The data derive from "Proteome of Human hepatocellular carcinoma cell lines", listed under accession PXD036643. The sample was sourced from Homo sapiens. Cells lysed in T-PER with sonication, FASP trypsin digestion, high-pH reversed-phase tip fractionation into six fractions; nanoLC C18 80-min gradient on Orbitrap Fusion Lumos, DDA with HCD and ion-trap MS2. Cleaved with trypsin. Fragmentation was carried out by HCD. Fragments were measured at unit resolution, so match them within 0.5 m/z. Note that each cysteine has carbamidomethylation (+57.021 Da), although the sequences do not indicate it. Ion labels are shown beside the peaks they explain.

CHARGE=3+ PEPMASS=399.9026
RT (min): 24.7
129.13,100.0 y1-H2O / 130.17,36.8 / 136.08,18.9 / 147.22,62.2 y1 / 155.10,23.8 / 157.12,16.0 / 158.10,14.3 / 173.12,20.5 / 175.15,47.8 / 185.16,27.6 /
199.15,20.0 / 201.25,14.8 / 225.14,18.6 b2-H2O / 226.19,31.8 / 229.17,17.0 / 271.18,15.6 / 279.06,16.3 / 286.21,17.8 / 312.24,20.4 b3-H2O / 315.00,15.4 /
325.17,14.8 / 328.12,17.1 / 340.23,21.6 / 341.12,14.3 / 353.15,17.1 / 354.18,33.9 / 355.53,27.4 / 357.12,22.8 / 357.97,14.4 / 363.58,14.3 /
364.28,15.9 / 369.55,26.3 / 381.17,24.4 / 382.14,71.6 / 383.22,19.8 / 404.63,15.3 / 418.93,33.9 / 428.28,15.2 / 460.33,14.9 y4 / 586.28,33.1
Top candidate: KNSSALHSLLK
Assignment confidence: very likely
Could also be: none close
PTMs: none
Molecular formula: C52H92N16O16
Calculated monoisotopic mass: 1196.6877 Da
Precursor mass error: -1.5 ppm
Explained intensity: 21%
Backbone bonds with an ion: 2 of 10
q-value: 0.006
Precursor neutral mass: 1196.686 Da
Order not fixed by the main ion series: K1-H7, S8-L10